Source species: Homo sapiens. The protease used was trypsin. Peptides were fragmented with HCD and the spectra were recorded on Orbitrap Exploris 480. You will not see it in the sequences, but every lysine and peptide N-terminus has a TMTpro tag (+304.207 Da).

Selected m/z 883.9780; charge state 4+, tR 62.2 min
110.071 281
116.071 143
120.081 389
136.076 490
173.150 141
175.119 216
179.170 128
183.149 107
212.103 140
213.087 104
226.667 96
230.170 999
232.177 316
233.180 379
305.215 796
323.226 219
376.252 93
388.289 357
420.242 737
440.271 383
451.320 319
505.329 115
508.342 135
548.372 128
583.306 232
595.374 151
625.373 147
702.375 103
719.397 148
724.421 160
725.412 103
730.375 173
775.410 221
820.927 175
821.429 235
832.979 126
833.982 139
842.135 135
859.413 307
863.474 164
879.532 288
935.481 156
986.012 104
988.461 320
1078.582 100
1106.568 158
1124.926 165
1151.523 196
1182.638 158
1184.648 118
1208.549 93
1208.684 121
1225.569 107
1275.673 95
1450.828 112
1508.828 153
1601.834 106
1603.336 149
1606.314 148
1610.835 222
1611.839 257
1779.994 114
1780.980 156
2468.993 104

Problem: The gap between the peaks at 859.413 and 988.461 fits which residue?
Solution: Measured gap 129.048 versus residue mass 129.043: a match to glutamate (E).

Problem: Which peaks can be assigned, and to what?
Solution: 451.320 y1 +K, 508.342 y2 +G, 595.374 y3 +S, 879.532 y5 +RQ, 440.271 y5^2+, 1208.684 y8 +ITD, 1450.828 y10 +EI, 832.979 y12^2+ +TI, 1779.994 y13 +D, 420.242 b1 +D, 583.306 b2 +Y, 730.375 b3 +F, 859.413 b4 +E, 988.461 b5 +E, 1151.523 b6 +Y, 1208.549 b7 +G, 820.927 b8^2+ +K, 1106.568 b13^2+, 1078.582 y7-NH3, 702.375 a3, 120.081 immonium F, 136.076 immonium Y, 305.215 tag ion, 821.429 b8^2+ isotope

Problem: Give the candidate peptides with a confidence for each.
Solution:
* DYFEEYGKIDTIEIITDRQSGK (prob. 99%)